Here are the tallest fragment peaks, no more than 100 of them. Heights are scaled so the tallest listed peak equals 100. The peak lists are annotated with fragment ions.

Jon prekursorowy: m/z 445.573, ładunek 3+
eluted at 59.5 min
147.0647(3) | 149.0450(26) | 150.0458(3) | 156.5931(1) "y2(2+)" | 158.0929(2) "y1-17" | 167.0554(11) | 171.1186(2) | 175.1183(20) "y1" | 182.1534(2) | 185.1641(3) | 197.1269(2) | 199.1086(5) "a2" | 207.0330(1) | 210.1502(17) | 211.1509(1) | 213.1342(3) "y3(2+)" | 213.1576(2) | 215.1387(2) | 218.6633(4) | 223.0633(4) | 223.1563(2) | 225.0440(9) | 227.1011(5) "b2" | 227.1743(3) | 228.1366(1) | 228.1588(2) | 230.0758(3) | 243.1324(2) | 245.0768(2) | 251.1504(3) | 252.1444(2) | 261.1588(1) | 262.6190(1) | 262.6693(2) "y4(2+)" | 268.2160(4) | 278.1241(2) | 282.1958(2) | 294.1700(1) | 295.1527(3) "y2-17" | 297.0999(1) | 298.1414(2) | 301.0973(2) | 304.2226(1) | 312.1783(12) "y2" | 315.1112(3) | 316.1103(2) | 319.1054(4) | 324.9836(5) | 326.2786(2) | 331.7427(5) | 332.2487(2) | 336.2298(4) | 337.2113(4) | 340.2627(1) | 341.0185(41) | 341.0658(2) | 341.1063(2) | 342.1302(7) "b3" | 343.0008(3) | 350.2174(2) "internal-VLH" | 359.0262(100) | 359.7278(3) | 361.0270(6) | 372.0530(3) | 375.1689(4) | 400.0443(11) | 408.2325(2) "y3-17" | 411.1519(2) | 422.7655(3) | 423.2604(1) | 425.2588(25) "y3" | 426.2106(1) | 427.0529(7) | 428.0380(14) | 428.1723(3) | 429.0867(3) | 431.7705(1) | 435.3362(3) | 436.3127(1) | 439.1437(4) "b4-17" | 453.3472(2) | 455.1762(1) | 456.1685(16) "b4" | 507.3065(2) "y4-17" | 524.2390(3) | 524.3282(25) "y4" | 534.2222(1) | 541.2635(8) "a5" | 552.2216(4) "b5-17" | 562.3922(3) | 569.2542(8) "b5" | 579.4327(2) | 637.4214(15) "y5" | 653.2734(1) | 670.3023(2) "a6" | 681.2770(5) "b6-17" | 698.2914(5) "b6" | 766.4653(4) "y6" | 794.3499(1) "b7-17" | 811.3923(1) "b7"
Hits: {"PEDNLEIVLHR": "99%"}
Modifications: none | Elemental formula: C58H95N17O19 | Explained intensity: 33% | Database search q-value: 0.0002 | Protein: Glycodelin (PAEP, P09466) | Protein positions: 68-78 | Cleavage: one end was not made by the enzyme | Order not fixed by the main ion series: P1-E2

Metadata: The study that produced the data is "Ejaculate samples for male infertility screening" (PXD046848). The sample is from Homo sapiens. Experimental condition: material: whole ejaculate; clinical group: healthy normozoospermic fertile. Protease: trypsin. Instrument used: Q Exactive HF.